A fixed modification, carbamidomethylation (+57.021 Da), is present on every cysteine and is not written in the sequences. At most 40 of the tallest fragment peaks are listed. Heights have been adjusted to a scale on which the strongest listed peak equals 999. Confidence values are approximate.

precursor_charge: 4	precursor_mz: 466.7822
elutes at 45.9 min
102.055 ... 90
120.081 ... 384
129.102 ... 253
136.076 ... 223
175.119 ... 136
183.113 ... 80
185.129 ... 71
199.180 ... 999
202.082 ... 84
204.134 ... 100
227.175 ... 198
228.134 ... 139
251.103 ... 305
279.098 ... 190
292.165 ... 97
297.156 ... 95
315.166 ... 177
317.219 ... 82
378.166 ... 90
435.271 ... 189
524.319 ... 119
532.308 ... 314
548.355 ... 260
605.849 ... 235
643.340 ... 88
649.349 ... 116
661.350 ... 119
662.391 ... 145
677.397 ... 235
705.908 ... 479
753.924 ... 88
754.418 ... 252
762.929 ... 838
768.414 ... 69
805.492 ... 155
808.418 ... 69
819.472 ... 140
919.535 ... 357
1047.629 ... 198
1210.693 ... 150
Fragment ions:
* 175.119 = y_1 +R
* 435.271 = y_3 +FL
* 548.355 = y_4 +I
* 677.397 = y_5 +E
* 805.492 = y_6 +K
* 919.535 = y_7 +N
* 1047.629 = y_8 +K
* 524.319 = y_8^2+
* 1210.693 = y_9 +Y
* 605.849 = y_9^2+
* 662.391 = y_10^2+ +L
* 705.908 = y_11^2+ +S
* 762.929 = y_12^2+ +N
* 819.472 = y_13^2+ +I
* 227.175 = b_2 +LI
* 753.924 = y_12-18^2+
* 754.418 = y_12-17^2+
* 199.180 = a_2
* 202.082 = internal NS
* 228.134 = internal IN
* 292.165 = internal YK
* 297.156 = internal INS-18
* 315.166 = internal INS
* 102.055 = imm E
* 120.081 = imm F
* 136.076 = imm Y
Proposed sequence: LIINSLYKNKEIFLR [almost certain, 99%]
Modified residues: none
Molecular formula: C88H146N22O22
Calculated monoisotopic mass: 1863.0982 Da
From protein: Endoplasmin (HSP90B1, P14625)
Protein positions: 88-102
Measured neutral mass: 1863.100 Da
Further peaks fit a co-eluting peptide: DYVSQFEGSALGK, charge 3, m/z 467.56; its peaks: y_2 204.134, b_2 279.098, y_3 317.219, b_3 378.166, y_6 532.308, y_7 661.350, y_8 808.418

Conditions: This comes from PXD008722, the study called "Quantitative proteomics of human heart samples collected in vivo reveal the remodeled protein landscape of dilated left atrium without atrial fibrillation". The sample material stems from Homo sapiens. Tissue homogenized, TCA precipitated, reduced/alkylated, Lys-C/trypsin in-solution digest, C18 SepPak desalting, high-pH reversed-phase prefractionation into 12 fractions; nano-LC C18 1 h gradient, Q Exactive HF, positive ESI, data-dependent Top12 HCD. The sample was digested using trypsin. Fragmented by HCD.